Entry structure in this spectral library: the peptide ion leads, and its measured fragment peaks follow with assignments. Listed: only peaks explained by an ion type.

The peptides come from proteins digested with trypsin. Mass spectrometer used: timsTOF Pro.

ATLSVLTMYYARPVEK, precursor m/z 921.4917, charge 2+
1841.973 | 1000 prec / 1257.622 | 58 y10 / 1556.797 | 48 y13 / 1026.542 | 32 y8+i
472.278 | 31 b5 / 454.267 | 28 b5-H2O / 1025.542 | 28 y8 / 628.372 | 26 y5
699.419 | 26 y6 / 862.477 | 25 y7 / 355.194 | 24 b4-H2O / 1370.738 | 15 b12
686.412 | 13 b7 / 373.203 | 12 b4
ID confidence: 99%

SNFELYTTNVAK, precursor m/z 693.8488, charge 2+
796.418 | 1000 y7 / 1038.546 | 676 y9 / 593.307 | 503 y10(2+) / 909.501 | 482 y8
591.274 | 387 b5 / 461.167 | 321 b4-NH3 / 633.355 | 223 y6 / 573.264 | 196 b5-H2O
532.307 | 139 y5 / 891.497 | 133 y8-H2O
ID confidence: 99%

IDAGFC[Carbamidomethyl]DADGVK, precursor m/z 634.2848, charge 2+
1154.475 | 1000 y11 / 764.321 | 537 y7 / 969.408 | 524 y9+i / 968.413 | 477 y9
489.263 | 436 y5 / 303.198 | 199 y3 / 1039.453 | 178 y10 / 418.230 | 123 y4
ID confidence: 99%